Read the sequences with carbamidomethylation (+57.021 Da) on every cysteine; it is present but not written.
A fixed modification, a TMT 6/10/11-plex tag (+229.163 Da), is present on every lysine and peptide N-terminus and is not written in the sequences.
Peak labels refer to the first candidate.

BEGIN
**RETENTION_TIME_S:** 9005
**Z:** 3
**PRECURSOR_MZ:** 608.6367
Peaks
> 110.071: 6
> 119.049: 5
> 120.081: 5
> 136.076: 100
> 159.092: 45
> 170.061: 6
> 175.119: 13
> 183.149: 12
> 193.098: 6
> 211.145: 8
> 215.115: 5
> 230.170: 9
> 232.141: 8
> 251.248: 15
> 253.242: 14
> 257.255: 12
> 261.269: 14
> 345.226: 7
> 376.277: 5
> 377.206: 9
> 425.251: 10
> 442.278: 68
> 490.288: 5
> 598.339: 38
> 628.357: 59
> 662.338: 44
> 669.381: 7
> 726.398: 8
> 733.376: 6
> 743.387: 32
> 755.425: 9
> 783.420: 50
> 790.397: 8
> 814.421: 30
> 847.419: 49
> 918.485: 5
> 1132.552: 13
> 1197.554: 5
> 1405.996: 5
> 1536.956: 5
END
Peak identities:
* 136.076 = imm(Y)
* 159.092 = imm(W)
* 175.119 = y1
* 183.149 = internal PI-CO
* 211.145 = internal PI
* 215.115 = y2-NH3
* 230.170 = cleaved tag
* 232.141 = y2
* 345.226 = y3
* 377.206 = b1
* 425.251 = y4-NH3
* 442.278 = y4
* 490.288 = b2
* 598.339 = b4-CH4SO
* 628.357 = y5
* 662.338 = b4
* 669.381 = b5-CH4SO
* 726.398 = b6-CH4SO
* 733.376 = b5
* 743.387 = y6
* 783.420 = b7-CH4SO
* 790.397 = b6
* 814.421 = y7
* 847.419 = b7
* 1132.552 = b10-CH4SO
Sequence: M[Oxidation]LGDAGGYADWPIGR
Assignment confidence: firm, 99%
PTMs: oxidation on M1
Molecular formula: C78[13C]4H123N20[15N]O24S
Monoisotopic mass: 1822.8875 Da
Intensity explained: 84%
Bond coverage: 13 of 14
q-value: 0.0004
Protein's organism: Mytilus galloprovincialis
Order taken from the database: G3-D4

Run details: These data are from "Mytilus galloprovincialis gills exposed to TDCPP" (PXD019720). Organism(s): Mytilus galloprovincialis. The digest was prepared with trypsin. Spectra from LTQ Orbitrap Elite.